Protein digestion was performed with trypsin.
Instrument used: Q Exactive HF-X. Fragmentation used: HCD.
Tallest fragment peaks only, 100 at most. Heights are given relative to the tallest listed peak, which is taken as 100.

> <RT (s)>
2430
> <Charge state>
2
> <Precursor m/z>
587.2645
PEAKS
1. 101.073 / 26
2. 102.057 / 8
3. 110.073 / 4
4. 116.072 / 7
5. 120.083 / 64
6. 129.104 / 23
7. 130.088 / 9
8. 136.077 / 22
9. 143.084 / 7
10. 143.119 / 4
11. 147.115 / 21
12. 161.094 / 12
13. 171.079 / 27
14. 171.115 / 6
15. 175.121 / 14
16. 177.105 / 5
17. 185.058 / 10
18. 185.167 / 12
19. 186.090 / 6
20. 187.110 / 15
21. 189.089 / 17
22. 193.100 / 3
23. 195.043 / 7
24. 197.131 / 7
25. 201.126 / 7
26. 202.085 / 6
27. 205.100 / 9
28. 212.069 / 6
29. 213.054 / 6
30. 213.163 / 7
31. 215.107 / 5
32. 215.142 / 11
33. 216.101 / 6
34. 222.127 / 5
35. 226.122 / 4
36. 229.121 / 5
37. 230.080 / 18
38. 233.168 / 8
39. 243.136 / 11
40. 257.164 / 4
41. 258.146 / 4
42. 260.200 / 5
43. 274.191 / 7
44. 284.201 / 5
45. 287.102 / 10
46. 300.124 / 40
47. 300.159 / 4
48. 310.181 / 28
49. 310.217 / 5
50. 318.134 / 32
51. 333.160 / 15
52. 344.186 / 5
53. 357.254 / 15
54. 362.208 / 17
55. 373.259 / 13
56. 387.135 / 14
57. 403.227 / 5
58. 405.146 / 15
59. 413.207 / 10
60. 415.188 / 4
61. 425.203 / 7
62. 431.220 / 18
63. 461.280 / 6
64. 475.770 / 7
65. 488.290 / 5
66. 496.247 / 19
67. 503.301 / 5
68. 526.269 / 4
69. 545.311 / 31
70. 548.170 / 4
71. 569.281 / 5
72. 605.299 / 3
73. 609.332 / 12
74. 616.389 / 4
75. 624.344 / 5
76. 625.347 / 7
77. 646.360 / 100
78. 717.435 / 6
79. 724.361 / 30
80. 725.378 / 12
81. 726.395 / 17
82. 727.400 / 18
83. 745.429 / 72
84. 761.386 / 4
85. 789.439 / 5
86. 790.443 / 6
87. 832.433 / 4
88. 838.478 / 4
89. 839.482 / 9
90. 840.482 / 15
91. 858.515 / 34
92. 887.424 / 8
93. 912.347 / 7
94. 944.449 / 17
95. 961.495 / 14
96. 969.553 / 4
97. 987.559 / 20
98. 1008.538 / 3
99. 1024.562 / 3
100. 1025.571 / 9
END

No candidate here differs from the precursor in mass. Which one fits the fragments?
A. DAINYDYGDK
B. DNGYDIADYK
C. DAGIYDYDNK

Selected: B, DNGYDIADYK. Matched b and y ions per candidate: 2 for A, 9 for B and 1 for C.

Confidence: 99%
Peak annotations:
147.115	y1
310.181	y2
496.247	y4
609.332	y5
724.361	y6
887.424	y7
944.449	y8
230.080	b2
287.102	b3
129.104	y1-H2O
130.088	y1-NH3
212.069	b2-H2O
213.054	b2-NH3
548.170	b5-NH3
202.085	a2
136.077	immonium Y
Probable second peptide in the scan: FGQLTYVSQK, 2+, precursor 585.82. Ions: b2 205.100, b3 333.160, y3 362.208, y4 461.280, y5 624.344, y7 838.478